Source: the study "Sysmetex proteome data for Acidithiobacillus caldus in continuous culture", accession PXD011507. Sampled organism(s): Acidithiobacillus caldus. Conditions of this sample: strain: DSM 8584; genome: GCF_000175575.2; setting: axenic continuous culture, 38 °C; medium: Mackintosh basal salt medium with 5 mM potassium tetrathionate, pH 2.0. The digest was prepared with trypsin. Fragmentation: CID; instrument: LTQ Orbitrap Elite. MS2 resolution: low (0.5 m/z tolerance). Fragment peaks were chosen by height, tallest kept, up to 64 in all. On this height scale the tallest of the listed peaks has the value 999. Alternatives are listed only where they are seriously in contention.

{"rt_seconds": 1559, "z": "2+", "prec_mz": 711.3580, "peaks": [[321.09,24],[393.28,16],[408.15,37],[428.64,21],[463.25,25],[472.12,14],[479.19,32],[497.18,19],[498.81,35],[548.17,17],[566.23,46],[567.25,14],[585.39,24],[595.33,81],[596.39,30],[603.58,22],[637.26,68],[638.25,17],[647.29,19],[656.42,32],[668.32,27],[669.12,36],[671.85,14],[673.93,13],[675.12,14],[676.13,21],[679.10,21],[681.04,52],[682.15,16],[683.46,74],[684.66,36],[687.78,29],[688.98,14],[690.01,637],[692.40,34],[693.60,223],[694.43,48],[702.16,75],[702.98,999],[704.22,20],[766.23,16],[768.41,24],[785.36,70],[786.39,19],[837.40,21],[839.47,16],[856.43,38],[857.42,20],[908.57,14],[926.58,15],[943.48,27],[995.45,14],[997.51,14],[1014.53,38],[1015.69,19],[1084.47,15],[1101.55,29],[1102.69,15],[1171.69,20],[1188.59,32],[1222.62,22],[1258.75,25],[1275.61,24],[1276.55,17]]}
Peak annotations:
* 321.09 = y3
* 408.15 = y4
* 479.19 = y5
* 566.23 = y6
* 585.39 = b6
* 637.26 = y7
* 656.42 = b7
* 768.41 = b8-NH3
* 785.36 = b8
* 786.39 = b8 iso1
* 837.40 = y9
* 856.43 = b9
* 857.42 = b9 iso1
* 943.48 = b10
* 1014.53 = b11
* 1015.69 = b11 iso1
* 1101.55 = b12
* 1102.69 = b12 iso1
* 1188.59 = b13
* 1222.62 = y14
* 1275.61 = b14
* 1276.55 = b14 iso1
Possible peptides:
#1 [+43.0058]-RVGASAAEASASSSK | 85%
PTMs: carbamylation on the N-terminus; Precursor mass error: +7.6 ppm; Bonds covered: 10 of 14; From protein: Metalloprotease PmbA (pmbA, A0A1E7YQQ0); Protein positions: 27-41; Measured neutral mass: 1420.701 Da; Order not fixed by the main ion series: V2-A6